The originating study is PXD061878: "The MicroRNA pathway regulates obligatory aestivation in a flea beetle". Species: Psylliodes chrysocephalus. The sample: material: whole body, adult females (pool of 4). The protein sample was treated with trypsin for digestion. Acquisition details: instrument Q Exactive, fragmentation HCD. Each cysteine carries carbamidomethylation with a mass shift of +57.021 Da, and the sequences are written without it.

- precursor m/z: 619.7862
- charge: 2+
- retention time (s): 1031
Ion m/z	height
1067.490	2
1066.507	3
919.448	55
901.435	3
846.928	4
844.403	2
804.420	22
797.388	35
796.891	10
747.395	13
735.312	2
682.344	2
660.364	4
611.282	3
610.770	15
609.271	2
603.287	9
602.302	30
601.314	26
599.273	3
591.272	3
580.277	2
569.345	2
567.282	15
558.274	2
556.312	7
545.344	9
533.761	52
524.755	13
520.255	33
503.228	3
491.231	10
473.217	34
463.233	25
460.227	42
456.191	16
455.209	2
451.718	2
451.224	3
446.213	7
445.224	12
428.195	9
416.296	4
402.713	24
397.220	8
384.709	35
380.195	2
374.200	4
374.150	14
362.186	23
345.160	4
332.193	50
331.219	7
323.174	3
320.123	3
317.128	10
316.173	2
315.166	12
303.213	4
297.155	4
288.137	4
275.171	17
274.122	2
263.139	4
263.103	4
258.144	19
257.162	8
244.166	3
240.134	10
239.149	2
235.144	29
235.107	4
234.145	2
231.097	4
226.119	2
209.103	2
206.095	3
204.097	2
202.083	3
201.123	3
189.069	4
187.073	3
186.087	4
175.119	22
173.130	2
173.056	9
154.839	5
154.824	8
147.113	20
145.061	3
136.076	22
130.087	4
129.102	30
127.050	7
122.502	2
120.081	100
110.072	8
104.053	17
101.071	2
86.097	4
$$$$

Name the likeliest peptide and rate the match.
{"GDFN[Deamidated]GSDEIKR": "confident"}

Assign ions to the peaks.
120.081 is immonium F; 919.448 is y8; 533.761 is y9^2; 460.227 is y8^2; 402.713 is y7^2; 804.420 is y7; 175.119 is y1; 610.770 is p-H2O^2; 524.755 is y9-H2O^2; 747.395 is y6; 173.056 is b2; 545.344 is y4; 303.213 is y2; 660.364 is y5; 416.296 is y3; 86.097 is immonium L/I; 374.200 is y6^2; 320.123 is b3; 591.272 is y10^2; 901.435 is y8-H2O; 451.224 is y8-H2O^2; 1066.507 is y9; 145.061 is a2; 451.718 is y8-NH3^2

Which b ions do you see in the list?
b2 and b3.